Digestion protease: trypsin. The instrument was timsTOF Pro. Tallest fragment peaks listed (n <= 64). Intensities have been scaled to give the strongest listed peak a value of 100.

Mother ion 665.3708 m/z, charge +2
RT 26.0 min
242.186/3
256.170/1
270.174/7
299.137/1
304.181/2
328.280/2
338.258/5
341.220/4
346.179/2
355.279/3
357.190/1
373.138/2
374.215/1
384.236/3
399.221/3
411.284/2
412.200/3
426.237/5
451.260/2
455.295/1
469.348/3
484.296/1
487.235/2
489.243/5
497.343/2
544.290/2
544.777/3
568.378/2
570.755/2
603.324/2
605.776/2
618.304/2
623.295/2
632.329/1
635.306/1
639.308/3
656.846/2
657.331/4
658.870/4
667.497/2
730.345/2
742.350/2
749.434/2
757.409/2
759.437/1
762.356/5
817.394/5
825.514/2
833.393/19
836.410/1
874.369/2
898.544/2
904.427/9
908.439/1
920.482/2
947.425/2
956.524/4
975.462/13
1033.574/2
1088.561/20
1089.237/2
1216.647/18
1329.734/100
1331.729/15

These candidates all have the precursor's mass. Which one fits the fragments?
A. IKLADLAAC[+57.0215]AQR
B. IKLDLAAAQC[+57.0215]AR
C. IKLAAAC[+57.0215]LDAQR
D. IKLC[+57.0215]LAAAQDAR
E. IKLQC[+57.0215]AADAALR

The answer is C, IKLAAAC[+57.0215]LDAQR. b and y ions matched in the spectrum: 8 for A, 5 for B, 13 for C, 6 for D and 5 for E.

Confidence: firm, 99%
Explained peaks: 242.186 b2, 357.190 y3-NH3, 374.215 y3, 469.348 a5, 489.243 y4, 497.343 b5, 544.777 y10 2+, 568.378 b6, 656.846 parent-NH3 2+, 762.356 y6, 833.393 y7, 904.427 y8, 956.524 b9, 975.462 y9, 1088.561 y10, 1216.647 y11, 1329.734 parent